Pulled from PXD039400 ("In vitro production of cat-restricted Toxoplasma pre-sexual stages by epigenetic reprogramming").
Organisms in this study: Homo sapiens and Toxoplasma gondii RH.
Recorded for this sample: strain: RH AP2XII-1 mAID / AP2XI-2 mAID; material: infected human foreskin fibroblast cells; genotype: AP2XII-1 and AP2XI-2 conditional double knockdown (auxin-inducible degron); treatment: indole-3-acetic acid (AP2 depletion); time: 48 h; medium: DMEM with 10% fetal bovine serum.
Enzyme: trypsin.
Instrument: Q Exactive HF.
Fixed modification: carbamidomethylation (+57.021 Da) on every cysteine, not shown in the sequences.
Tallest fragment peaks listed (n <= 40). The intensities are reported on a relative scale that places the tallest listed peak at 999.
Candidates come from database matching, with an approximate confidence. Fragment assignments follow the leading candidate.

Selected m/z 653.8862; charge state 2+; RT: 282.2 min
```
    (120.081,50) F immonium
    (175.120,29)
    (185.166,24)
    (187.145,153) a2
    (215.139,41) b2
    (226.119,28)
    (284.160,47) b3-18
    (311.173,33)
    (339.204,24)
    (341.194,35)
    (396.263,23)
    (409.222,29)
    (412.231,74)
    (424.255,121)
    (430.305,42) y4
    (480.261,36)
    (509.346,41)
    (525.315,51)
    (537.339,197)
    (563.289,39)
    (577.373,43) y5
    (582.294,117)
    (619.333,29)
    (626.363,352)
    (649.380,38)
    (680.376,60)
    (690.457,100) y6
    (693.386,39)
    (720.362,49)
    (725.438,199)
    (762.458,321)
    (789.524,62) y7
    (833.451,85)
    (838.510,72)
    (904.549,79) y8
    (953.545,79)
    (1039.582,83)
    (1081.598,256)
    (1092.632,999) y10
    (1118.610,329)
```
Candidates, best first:
1. TISTDVLFGLLK (confidence 99%)
Modified residues: none; Elemental formula: C61H103N13O18; Monoisotopic mass: 1305.7544 Da; Precursor error: +2.6 ppm; Organism: Toxoplasma gondii; Stretches of unproven order: T1-I2, S3-T4, G9-K12
Likely also present: IPVNIPQLGADLVTIAGHK/3 at m/z 652.72, with 341.19 (y3) | 412.23 (y4) | 424.26 (b4) | 525.32 (y5) | 537.34 (b5) | 626.36 (y6) | 953.55 (y9) | 1081.60 (y11)